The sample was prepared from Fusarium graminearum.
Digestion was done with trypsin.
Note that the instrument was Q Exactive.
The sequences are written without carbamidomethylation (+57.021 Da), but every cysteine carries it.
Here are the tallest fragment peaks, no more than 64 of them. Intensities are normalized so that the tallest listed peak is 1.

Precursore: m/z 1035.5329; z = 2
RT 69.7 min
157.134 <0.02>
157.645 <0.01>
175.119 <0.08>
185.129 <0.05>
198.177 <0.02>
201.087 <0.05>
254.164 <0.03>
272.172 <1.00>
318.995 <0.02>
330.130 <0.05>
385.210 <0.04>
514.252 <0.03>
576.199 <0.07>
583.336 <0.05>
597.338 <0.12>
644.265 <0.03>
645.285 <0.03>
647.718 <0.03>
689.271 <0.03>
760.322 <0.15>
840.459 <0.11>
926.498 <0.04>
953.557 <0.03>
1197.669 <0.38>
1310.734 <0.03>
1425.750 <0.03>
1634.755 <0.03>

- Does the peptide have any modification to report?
  Negative.

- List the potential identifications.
  ALAEEMDIPFLGSVPLDPR
Conf.: 0.99
Other contenders: n/a

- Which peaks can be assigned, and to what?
  175.119 y1; 272.172 y2; 597.338 y5; 840.459 y8; 953.557 y9; 1197.669 y11; 1310.734 y12; 185.129 b2; 385.210 b4; 514.252 b5; 645.285 b6; 760.322 b7; 254.164 y2-H2O; 157.134 a2; 201.087 internal-AE; 330.130 internal-AEE

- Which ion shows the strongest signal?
  The ion observed at m/z 272.172 is y2. It represents the last 2 residues (PR), charge 1+.

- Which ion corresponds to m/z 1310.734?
  The identity of the m/z 1310.734 peak is y12: the last 12 residues (IPFLGSVPLDPR), charge 1+.

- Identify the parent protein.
  Cytosolic Fe-S cluster assembly factor NBP35 (NBP35, Q4HZ34, Gibberella zeae), residues 278 to 296.